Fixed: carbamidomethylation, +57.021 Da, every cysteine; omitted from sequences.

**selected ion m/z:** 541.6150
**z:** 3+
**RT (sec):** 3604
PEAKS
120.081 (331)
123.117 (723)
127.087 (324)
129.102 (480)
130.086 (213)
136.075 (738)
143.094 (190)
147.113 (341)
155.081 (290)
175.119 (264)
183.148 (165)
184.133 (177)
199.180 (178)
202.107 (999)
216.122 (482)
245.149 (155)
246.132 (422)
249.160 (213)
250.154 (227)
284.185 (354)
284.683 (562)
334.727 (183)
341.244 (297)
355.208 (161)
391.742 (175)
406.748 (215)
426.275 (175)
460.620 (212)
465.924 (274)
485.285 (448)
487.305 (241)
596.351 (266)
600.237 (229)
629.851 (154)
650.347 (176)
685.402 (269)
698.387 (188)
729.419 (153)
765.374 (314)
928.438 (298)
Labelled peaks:
* 129.10 = y1-H2O+
* 130.09 = y1-NH3+
* 136.08 = immonium Y
* 147.11 = y1+
* 355.21 = y3+
* 596.35 = y5+
* 600.24 = b4+
Possible sequences:
1) [Acetyl]-HQEYLNSILQHAK, 35%

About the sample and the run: The biological material was derived from Mus musculus. Cleaved with trypsin. Acquired with HCD fragmentation.